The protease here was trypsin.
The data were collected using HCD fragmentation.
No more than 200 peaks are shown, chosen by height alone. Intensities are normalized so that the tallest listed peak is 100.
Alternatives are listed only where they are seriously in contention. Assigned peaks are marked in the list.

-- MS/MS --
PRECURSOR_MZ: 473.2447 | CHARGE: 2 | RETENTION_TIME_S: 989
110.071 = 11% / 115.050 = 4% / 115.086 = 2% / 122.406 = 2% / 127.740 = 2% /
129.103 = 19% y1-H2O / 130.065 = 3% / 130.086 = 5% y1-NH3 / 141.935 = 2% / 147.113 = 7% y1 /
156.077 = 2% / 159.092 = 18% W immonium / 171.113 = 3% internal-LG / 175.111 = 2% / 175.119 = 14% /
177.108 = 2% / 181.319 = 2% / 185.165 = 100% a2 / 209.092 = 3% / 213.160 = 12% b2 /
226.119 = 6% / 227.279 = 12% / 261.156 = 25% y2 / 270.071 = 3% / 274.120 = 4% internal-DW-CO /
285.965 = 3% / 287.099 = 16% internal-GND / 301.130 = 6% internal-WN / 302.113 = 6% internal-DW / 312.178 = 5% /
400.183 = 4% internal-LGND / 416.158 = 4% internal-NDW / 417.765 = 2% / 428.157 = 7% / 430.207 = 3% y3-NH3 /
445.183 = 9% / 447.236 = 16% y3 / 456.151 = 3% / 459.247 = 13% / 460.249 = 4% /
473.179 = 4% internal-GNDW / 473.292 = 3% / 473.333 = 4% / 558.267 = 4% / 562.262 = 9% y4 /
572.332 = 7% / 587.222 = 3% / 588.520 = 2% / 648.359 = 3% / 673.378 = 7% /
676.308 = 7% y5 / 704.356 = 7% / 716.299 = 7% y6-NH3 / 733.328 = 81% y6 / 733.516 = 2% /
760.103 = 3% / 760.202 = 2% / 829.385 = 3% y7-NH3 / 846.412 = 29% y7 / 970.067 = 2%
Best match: VLGNDWNK, 99%
Modifications: none
Molecular formula: C42H64N12O13
Calculated monoisotopic mass: 944.4716 Da
Precursor error: +3.5 ppm
Share of listed intensity explained: 70%
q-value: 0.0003
Measured neutral mass: 944.475 Da